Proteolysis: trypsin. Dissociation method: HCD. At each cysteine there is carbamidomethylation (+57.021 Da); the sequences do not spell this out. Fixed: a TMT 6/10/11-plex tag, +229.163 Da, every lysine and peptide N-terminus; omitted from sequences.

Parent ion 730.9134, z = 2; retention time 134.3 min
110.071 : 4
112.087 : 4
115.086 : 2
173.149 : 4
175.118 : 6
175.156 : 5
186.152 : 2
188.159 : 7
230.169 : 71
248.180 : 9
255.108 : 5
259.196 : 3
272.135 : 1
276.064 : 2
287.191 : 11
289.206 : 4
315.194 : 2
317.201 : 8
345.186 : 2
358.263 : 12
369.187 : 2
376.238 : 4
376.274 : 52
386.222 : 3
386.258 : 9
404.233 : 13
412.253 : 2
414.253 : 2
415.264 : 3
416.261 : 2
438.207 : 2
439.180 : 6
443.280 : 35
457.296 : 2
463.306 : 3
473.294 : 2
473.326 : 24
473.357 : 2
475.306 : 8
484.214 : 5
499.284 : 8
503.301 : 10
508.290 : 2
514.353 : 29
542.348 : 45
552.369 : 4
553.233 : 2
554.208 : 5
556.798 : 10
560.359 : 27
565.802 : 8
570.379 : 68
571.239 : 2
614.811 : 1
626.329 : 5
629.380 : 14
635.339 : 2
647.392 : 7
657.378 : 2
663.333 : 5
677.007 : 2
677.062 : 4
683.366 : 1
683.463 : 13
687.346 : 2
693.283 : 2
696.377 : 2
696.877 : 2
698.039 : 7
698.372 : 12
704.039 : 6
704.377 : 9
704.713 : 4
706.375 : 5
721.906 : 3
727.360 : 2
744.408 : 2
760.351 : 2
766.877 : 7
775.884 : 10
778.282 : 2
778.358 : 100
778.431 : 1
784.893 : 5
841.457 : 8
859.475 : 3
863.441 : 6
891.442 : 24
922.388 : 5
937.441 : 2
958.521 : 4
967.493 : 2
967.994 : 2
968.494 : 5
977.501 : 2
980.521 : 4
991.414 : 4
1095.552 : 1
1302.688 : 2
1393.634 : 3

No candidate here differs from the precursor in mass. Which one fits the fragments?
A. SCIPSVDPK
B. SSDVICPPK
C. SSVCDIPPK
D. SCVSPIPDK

Result: C, SSVCDIPPK.

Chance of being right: 99%
Matched peaks: 376.274 = y1; 473.326 = y2; 570.379 = y3; 683.463 = y4; 958.521 = y6; 317.201 = b1; 404.233 = b2; 503.301 = b3; 663.333 = b4; 778.358 = b5; 891.442 = b6; 358.263 = y1-18; 552.369 = y3-18; 386.222 = b2-18; 760.351 = b5-18; 289.206 = a1; 376.238 = a2; 475.306 = a3; 635.339 = a4; 863.441 = a6; 721.906 = precursor-18^2; 230.169 = intact tag